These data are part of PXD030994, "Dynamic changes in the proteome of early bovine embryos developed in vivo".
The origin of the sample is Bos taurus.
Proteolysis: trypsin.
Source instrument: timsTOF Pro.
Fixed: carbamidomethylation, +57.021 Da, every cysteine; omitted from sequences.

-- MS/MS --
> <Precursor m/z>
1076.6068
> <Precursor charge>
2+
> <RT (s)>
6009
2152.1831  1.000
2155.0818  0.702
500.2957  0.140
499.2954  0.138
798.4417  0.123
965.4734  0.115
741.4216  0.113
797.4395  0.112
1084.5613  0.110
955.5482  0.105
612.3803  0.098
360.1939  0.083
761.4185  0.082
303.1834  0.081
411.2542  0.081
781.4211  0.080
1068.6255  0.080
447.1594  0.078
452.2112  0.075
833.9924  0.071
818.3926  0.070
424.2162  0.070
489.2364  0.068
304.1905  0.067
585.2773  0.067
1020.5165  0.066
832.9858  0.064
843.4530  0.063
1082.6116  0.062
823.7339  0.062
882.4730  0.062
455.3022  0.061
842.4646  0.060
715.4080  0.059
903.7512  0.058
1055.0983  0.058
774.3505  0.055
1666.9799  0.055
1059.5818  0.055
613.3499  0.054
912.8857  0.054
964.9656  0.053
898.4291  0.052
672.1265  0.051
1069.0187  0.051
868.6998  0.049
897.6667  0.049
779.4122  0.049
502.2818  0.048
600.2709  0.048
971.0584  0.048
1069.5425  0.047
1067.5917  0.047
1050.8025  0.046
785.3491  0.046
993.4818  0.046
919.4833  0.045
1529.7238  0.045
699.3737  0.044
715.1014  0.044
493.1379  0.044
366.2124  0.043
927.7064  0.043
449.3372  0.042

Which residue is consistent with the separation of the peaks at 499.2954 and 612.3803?
The gap equals 113.0849 and corresponds to leucine or isoleucine (L/I), which has a residue mass of 113.0841.

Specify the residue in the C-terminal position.
Arginine, symbol R.

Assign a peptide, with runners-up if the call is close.
EVGTTPIVTWLLTEIPVGAR
Certainty: 99%
Could also be: none close

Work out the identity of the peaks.
y3 303.1834, y5 499.2954, b6 585.2773, y6 612.3803, y7 741.4216, b8-18 779.4122, b8 797.4395, y15(2+) 832.9858, y8 842.4646, y9 955.5482, p-18(2+) 1067.5917, y10 1068.6255, b10 1084.5613, p 2152.1831

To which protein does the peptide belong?
Xaa-Pro aminopeptidase 2 (XPNPEP2, E1B735), residues 133 to 152.

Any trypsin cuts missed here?
No.

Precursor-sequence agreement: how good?
The calculated value is m/z 1076.6043, and the resulting error is +2.4 ppm.